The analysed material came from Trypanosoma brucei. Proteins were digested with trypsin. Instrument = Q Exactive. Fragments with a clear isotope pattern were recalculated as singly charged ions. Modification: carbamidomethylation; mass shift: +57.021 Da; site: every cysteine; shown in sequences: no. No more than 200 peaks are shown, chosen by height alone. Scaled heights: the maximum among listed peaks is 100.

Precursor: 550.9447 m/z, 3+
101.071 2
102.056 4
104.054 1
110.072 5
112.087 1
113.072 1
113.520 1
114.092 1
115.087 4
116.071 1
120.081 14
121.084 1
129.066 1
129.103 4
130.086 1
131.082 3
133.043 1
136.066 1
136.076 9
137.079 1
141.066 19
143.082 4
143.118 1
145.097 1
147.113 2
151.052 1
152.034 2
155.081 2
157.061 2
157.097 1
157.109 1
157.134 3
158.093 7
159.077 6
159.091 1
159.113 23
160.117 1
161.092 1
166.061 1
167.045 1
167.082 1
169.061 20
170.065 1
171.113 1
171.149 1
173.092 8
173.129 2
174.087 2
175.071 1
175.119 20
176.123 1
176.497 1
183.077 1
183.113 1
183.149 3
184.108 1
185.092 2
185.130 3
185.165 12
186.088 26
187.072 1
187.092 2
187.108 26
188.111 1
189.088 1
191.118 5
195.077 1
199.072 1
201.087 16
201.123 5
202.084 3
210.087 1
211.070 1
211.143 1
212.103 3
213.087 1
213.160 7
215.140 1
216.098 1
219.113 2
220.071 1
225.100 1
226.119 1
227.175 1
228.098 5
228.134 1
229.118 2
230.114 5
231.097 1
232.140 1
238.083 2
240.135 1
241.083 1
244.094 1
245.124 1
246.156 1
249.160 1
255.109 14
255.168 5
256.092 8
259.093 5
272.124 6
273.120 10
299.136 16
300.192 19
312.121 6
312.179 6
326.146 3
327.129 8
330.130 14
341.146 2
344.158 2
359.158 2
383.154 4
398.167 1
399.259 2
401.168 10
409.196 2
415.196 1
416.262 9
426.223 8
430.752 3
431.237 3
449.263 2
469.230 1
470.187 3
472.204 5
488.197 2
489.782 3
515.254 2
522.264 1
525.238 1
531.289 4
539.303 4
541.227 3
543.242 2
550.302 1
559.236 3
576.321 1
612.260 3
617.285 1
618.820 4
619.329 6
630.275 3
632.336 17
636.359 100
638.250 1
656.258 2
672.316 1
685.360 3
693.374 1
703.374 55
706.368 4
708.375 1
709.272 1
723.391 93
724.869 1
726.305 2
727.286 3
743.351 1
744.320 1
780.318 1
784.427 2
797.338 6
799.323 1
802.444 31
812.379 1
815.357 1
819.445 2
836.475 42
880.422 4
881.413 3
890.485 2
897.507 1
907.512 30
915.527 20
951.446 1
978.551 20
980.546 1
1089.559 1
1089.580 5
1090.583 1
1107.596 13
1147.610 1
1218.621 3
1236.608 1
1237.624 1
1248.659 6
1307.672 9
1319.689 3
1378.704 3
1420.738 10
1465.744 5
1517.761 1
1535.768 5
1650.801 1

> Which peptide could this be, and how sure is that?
{"ANSAAEEAALSPLNHR": "99%"}

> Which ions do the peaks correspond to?
102.06 (imm E), 110.07 (imm H), 112.09 (imm R-NH3), 115.09 (internal-AA-CO), 131.08 (internal-SA-CO), 141.07 (internal-SA-H2O), 143.08 (internal-AA), 157.10 (internal-SP-CO), 157.11 (y1-H2O), 157.13 (internal-AL-CO), 158.09 (a2), 159.08 (internal-SA), 167.08 (internal-SP-H2O), 169.06 (b2-NH3), 170.07 (b2-NH3 iso1), 173.09 (internal-AE-CO), 173.13 (internal-LS-CO), 174.09 (internal-NS-CO), 175.12 (y1), 176.12 (y1 iso1), 183.08 (internal-AE-H2O), 183.11 (internal-LS-H2O), 183.15 (internal-PL-CO), 185.09 (internal-SP), 185.13 (internal-AL), 186.09 (b2), 187.09 (b2 iso1), 201.09 (internal-AE), 201.12 (internal-LS), 202.08 (internal-NS), 211.14 (internal-PL), 212.10 (internal-SAA-H2O), 228.13 (internal-LN), 230.11 (internal-SAA), 231.10 (internal-EE-CO), 241.08 (internal-EE-H2O), 245.12 (a3), 255.11 (b3-H2O), 256.09 (b3-NH3), 259.09 (internal-EE), 272.12 (internal-AAE), 273.12 (b3), 312.12 (internal-AEE-H2O), 312.18 (y2), 326.15 (b4-H2O), 327.13 (b4-NH3), 330.13 (internal-AEE), 344.16 (b4), 359.16 (internal-SAAE), 398.17 (b5-NH3), 401.17 (internal-AAEE), 409.20 (y3-NH3), 415.20 (b5), 426.22 (y3), 489.78 (y9++), 539.30 (y4), 618.82 (y11++), 619.33 (y5-NH3), 636.36 (y5), 656.26 (b7-NH3), 706.37 (y6-NH3), 723.39 (y6), 726.31 (b8-H2O), 727.29 (b8-NH3), 744.32 (b8), 797.34 (b9-H2O), 815.36 (b9), 819.45 (y7-NH3), 836.48 (y7), 890.49 (y8-NH3), 907.51 (y8), 978.55 (y9), 1089.58 (y10-H2O), 1090.58 (y10-H2O iso1), 1107.60 (y10), 1218.62 (y11-H2O), 1307.67 (y12), 1378.70 (y13), 1465.74 (y14)

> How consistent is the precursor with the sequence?
The theoretical m/z is 550.9447, which gives an error of +0.1 ppm.

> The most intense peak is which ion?
Identity of m/z 636.359: y5 - the last 5 residues (PLNHR), charge 1+.